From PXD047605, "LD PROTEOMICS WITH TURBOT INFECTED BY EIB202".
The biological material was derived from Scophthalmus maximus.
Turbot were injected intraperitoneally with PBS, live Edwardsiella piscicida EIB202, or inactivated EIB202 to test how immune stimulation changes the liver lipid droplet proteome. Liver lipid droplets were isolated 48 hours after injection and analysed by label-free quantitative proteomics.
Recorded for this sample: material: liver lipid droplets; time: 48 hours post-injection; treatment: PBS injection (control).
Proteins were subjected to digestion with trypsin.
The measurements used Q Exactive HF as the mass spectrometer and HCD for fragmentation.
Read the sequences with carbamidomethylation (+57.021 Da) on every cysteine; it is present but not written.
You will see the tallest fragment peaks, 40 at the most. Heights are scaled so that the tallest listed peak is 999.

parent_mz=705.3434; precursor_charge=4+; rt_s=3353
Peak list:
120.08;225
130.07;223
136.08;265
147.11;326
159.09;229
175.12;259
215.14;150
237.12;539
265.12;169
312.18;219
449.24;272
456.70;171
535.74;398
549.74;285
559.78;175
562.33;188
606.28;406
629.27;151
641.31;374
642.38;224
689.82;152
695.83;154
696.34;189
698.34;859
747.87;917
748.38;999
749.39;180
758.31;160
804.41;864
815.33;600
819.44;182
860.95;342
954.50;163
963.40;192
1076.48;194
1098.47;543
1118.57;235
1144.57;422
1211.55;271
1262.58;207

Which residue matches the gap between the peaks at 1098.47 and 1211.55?
Between the peaks lies a gap of 113.08, matching leucine or isoleucine (L/I), for which the residue mass is 113.08.

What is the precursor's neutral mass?
With 1.00728 as the proton mass, (m/z − 1.00728) × 4 = 2817.344 Da.

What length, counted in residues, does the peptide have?
Peptide length = 23 residues.

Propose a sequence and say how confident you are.
MREPDEGPWLLVNYGNQAWLHHR
Confidence: 0.99
Alternative assignments: n/a

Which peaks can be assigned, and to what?
136.08: imm. Y, 159.09: imm. W, 175.12: y1, 312.18: y2, 449.24: y3, 456.70: b8²⁺, 549.74: b9²⁺, 559.78: y9²⁺, 562.33: y4, 606.28: b10²⁺, 629.27: b5, 641.31: y10²⁺, 689.82: y11-NH3²⁺, 698.34: y11²⁺, 747.87: y12²⁺, 748.38: y12²⁺ M+1, 758.31: b6, 804.41: y13²⁺, 815.33: b7, 819.44: y6, 860.95: y14²⁺, 1098.47: b9, 1211.55: b10

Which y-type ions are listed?
y1, y2, y3, y4, y6, y9, y10, y11, y12, y13 and y14.

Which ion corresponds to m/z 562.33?
The m/z 562.33 peak is y4, meaning the last 4 residues (LHHR), charge 1+.

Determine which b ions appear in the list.
b5, b6, b7, b8, b9 and b10.

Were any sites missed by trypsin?
Total missed: 1 (after R2).